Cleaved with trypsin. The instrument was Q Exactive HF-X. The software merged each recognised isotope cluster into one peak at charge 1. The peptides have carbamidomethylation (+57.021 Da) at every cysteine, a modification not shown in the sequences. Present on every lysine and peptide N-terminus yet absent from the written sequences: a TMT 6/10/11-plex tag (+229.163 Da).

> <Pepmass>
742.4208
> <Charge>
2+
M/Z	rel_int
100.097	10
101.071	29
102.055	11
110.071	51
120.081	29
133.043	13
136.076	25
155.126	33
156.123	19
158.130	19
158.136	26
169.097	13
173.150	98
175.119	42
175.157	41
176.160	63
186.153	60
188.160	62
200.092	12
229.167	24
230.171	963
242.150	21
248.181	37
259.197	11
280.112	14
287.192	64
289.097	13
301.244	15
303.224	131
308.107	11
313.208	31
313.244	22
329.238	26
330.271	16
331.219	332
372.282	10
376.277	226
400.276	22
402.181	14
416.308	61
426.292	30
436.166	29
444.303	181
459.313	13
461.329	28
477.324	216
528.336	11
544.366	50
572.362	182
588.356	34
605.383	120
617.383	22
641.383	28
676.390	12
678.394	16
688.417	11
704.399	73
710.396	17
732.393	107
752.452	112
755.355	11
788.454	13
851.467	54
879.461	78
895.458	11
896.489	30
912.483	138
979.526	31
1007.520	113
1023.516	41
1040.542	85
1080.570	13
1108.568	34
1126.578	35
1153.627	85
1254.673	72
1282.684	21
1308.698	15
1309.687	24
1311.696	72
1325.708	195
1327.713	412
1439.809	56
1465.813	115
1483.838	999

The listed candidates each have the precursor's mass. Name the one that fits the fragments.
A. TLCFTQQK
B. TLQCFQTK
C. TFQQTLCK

Choice B (TLQCFQTK).

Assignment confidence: 99%
Peak identities: 376.277 -> y1; 477.324 -> y2; 605.383 -> y3; 752.452 -> y4; 912.483 -> y5; 1040.542 -> y6; 1153.627 -> y7; 331.219 -> b1; 444.303 -> b2; 572.362 -> b3; 732.393 -> b4; 879.461 -> b5; 1007.520 -> b6; 1108.568 -> b7; 459.313 -> y2-H2O; 588.356 -> y3-NH3; 895.458 -> y5-NH3; 1023.516 -> y6-NH3; 426.292 -> b2-H2O; 303.224 -> a1; 416.308 -> a2; 544.366 -> a3; 704.399 -> a4; 851.467 -> a5; 979.526 -> a6; 1080.570 -> a7; 1483.838 -> parent; 402.181 -> internal-LQC; 436.166 -> internal-QCF; 101.071 -> Q immonium; 120.081 -> F immonium; 133.043 -> C(cam) immonium; 230.171 -> intact tag